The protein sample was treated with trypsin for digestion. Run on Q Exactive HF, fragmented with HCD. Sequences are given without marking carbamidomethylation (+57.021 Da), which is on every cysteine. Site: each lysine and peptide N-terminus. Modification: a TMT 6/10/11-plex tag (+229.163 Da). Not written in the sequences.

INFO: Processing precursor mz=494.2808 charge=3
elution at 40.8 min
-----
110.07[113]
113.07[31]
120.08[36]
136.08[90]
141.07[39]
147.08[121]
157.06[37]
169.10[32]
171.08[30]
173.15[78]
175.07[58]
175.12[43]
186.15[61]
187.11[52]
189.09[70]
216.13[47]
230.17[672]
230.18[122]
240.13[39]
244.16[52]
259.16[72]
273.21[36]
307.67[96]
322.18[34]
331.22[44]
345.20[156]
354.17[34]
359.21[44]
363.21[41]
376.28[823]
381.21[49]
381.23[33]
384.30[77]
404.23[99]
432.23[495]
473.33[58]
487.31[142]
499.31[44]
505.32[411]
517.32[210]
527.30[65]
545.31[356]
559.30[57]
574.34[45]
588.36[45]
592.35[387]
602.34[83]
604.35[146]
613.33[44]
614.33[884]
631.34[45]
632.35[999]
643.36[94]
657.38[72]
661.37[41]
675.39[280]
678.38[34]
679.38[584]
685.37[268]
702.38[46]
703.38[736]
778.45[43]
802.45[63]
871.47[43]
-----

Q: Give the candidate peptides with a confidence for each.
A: {"DSISAVSSEK": "99%"}

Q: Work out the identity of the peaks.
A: 147.08 int SS-CO; 157.06 int SS-H2O; 169.10 int VS-H2O; 175.07 int SS; 187.11 int VS; 230.17 cleaved tag; 244.16 y2-H2O++; 345.20 b1+; 376.28 y1+; 381.21 y5-NH3++; 404.23 a2+; 432.23 b2+; 487.31 y2-H2O+; 505.32 y2+; 517.32 a3+; 527.30 b3-H2O+; 545.31 b3+; 574.34 y3-H2O+; 592.35 y3+; 604.35 a4+; 614.33 b4-H2O+; 632.35 b4+; 661.37 y4-H2O+; 675.39 a5+; 679.38 y4+; 685.37 b5-H2O+; 703.38 b5+; 778.45 y5+; 802.45 b6+; 871.47 b7-H2O+

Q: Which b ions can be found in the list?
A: b1, b2, b3, b4, b5 and b6.

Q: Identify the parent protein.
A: Microtubule-associated protein 1B (MAP1B, P46821), residues 1241 to 1250.

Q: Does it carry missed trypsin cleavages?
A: Zero missed sites.